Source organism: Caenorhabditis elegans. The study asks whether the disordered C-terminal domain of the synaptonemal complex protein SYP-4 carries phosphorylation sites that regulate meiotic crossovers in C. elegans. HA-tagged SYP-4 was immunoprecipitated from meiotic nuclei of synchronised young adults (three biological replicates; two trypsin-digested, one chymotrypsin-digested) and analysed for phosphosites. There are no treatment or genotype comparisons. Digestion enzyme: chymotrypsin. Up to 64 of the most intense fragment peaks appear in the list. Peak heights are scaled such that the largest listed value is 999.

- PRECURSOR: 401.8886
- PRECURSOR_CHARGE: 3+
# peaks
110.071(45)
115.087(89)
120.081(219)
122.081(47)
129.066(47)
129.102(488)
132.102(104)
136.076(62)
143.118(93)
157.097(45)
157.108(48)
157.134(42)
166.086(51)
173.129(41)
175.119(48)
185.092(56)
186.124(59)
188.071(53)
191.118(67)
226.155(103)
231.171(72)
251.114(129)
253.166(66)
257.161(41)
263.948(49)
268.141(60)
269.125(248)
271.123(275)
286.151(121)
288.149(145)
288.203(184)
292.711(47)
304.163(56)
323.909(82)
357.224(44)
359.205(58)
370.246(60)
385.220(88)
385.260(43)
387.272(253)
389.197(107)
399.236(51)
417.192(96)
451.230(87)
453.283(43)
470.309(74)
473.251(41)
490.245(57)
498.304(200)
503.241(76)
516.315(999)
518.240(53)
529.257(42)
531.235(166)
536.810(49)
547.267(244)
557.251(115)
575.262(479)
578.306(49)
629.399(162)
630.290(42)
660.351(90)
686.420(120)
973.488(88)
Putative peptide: MRETGLERVL, almost certain, 99%
Formula: C50H90N16O16S | Calculated mass: 1202.6441 Da | Mass error: -0.1 ppm | Share of listed intensity explained: 54% | Bond coverage: 9 of 9 | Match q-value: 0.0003 | Protein: Very long-chain specific acyl-CoA dehydrogenase, mitochondrial (acdh-12, Q19057) | Protein positions: 411-420 | Order not fixed by the main ion series: none
Peak labels: 132.102 (y1) | 231.171 (y2) | 387.272 (y3) | 516.315 (y4) | 629.399 (y5) | 686.420 (y6) | 536.810 (y9++) | 288.149 (b2) | 417.192 (b3) | 518.240 (b4) | 575.262 (b5) | 973.488 (b8) | 370.246 (y3-NH3) | 498.304 (y4-H2O) | 271.123 (b2-NH3) | 557.251 (b5-H2O) | 389.197 (a3) | 490.245 (a4) | 547.267 (a5) | 268.141 (RE-H2O internal) | 286.151 (RE internal) | 385.220 (ERV internal) | 399.236 (LER internal)